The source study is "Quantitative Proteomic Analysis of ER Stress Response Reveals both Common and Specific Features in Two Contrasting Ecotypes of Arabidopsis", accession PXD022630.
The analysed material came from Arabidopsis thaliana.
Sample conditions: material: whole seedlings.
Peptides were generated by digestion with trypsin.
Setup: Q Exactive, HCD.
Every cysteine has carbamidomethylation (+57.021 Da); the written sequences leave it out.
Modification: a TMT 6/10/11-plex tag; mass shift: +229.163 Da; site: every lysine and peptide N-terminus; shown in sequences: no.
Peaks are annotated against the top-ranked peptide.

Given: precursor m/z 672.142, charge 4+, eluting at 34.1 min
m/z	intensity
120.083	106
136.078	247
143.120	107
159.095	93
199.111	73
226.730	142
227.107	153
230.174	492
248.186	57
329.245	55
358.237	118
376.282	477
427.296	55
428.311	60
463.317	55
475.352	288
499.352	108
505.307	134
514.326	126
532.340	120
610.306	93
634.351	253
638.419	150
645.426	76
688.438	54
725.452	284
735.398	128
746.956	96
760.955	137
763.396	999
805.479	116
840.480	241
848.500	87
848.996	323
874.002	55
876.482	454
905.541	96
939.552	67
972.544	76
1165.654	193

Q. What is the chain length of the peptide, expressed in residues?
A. The peptide has 17 residues.

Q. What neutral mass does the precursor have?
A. (m/z − 1.00728) × 4 = 2684.539 Da.

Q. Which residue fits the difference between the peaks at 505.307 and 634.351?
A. The gap comes to 129.044. The residue that fits is glutamate (E), residue mass 129.043.

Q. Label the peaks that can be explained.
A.
| m/z | ion |
|---|---|
| 120.083 | imm(F) |
| 136.078 | imm(Y) |
| 199.111 | internal PE-CO |
| 227.107 | internal PE |
| 230.174 | cleaved tag |
| 358.237 | b1 |
| 376.282 | y1 |
| 475.352 | y2 |
| 505.307 | b2 |
| 514.326 | internal SSK-H2O |
| 532.340 | internal SSK |
| 634.351 | b3 |
| 638.419 | y3 |
| 645.426 | internal LSSK |
| 725.452 | y4 |
| 735.398 | a4 |
| 760.955 | b9²⁺ |
| 763.396 | b4 |
| 805.479 | y10²⁺ |
| 840.480 | y5 |
| 848.996 | y11²⁺ |
| 874.002 | b11²⁺ |
| 876.482 | b5 |
| 905.541 | y12²⁺ |
| 939.552 | y6 |
| 972.544 | b6-NH3 |
| 1165.654 | y8 |

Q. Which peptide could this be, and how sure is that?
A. QFEEILSSKPEVN(+0.98)SYVK
Posterior probability: 99%

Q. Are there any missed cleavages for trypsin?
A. No missed cleavages.

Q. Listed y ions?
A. y1, y2, y3, y4, y5, y6, y8, y10, y11 and y12.

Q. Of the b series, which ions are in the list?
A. b1, b2, b3, b4, b5, b9 and b11.